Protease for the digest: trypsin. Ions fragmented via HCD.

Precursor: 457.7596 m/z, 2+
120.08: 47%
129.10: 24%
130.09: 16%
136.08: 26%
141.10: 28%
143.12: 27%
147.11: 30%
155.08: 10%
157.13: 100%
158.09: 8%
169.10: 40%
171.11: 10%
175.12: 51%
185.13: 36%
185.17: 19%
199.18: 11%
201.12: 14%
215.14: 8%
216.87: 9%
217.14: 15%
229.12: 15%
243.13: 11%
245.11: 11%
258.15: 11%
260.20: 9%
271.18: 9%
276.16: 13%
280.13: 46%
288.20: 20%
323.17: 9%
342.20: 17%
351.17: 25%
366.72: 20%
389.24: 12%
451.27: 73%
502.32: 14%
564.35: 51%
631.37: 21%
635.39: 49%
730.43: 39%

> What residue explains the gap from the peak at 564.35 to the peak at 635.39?
For a gap of 71.04, the match is alanine (A), with residue mass 71.04.

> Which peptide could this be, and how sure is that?
[-17.0265]-QAPAIYLR - 0.99

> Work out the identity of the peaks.
y1	175.12
y2	288.20
y3	451.27
y4	564.35
y5	635.39
y6²⁺	366.72
b3	280.13
b4	351.17
y1-NH3	158.09
y2-NH3	271.18
a2	155.08
a4	323.17
imm Y	136.08

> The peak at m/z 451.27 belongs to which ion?
m/z 451.27 is y3: the last 3 residues (YLR), charge 1+.

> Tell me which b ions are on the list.
b3 and b4.

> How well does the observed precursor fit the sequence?
Theoretical m/z 457.7584; mass error +2.7 ppm.

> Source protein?
Calcium-activated chloride channel regulator 4A (Clca4a, Q6Q473, Mus musculus), residues 527 to 534 (shared; other genes: 1).